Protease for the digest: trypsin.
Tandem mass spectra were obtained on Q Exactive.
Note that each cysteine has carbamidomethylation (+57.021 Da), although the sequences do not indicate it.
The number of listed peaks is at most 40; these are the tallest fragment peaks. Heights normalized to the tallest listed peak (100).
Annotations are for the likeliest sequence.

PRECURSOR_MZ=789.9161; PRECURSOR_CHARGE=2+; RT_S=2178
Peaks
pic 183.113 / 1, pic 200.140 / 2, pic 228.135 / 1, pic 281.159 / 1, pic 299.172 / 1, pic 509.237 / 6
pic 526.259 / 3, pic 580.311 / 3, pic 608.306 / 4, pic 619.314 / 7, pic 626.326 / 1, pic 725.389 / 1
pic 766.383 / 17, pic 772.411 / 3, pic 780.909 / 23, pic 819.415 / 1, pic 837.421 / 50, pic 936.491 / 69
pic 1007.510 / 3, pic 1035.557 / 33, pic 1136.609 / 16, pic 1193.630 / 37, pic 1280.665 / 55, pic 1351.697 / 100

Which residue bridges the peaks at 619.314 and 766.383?
The two peaks differ by 147.069; this matches phenylalanine (F), residue mass 147.068.

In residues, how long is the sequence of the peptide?
The peptide has 16 residues.

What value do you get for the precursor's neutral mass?
1577.818 Da. Working: subtract the proton mass 1.00728 from the m/z, then multiply by 2.

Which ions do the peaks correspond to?
200.140 = a2, 228.135 = b2, 281.159 = b3-H2O, 299.172 = b3, 526.259 = b6-H2O, 619.314 = y6, 725.389 = b8-NH3, 766.383 = y7, 780.909 = p-H2O++, 819.415 = y8-H2O, 837.421 = y8, 936.491 = y9, 1035.557 = y10, 1136.609 = y11, 1193.630 = y12, 1280.665 = y13, 1351.697 = y14

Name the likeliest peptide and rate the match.
QVASGTVVAFTQSGAR [99%]

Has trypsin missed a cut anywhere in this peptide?
There are none.

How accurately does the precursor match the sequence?
The mass error is +0.9 ppm, as the calculated m/z is 789.9154.

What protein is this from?
Hypothetical secreted protein (CMN_01218, A0AAI8ZHN6), residues 281 to 296.

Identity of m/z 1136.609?
Identity of m/z 1136.609: y11 - the last 11 residues (TVVAFTQSGAR), charge 1+.